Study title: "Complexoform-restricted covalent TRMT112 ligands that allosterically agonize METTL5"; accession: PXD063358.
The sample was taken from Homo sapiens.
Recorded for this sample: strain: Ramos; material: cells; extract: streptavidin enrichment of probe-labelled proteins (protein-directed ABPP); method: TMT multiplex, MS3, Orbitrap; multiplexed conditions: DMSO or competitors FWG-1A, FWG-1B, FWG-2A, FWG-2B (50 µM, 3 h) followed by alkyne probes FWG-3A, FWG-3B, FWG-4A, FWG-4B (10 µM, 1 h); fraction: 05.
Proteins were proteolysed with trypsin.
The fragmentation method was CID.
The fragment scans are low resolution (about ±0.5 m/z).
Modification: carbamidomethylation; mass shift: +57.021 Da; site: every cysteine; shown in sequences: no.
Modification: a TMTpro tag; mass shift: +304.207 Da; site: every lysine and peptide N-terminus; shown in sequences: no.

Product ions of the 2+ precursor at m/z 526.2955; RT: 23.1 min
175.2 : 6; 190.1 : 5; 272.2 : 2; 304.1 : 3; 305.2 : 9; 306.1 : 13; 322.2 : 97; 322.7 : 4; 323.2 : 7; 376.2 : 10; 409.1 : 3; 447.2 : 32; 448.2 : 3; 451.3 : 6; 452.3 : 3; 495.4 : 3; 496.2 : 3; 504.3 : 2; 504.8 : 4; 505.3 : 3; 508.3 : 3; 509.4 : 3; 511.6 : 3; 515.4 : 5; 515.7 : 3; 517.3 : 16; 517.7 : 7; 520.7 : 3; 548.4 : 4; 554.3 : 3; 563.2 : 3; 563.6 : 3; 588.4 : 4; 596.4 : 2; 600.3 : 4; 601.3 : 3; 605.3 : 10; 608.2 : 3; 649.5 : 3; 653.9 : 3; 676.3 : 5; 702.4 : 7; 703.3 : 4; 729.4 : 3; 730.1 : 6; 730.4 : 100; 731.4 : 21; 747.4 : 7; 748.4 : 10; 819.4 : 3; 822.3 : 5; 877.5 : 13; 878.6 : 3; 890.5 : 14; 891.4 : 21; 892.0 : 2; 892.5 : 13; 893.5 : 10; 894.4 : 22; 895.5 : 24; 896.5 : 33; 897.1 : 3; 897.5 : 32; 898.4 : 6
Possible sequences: {"AAPGEFR": 0.99}
PTMs: only the fixed ones
Formula: C41[13C]7H75N11[15N]2O13
Monoisotopic mass: 1050.5783 Da
Precursor error: -1.7 ppm
Explained intensity: 51%
Cleavages seen: 6 of 6
Measured neutral mass: 1050.576 Da
Residues the ladder does not order: none
Peaks accounted for:
m/z 175.2: y1+
m/z 305.2: y2-NH3+
m/z 322.2: y2+
m/z 376.2: b1+
m/z 447.2: b2+
m/z 448.2: b2+ iso1
m/z 451.3: y3+
m/z 508.3: y4+
m/z 517.3: precursor-H2O++
m/z 605.3: y5+
m/z 676.3: y6+
m/z 702.4: a5+
m/z 730.4: b5+
m/z 731.4: b5+ iso1
m/z 877.5: b6+
m/z 878.6: b6+ iso1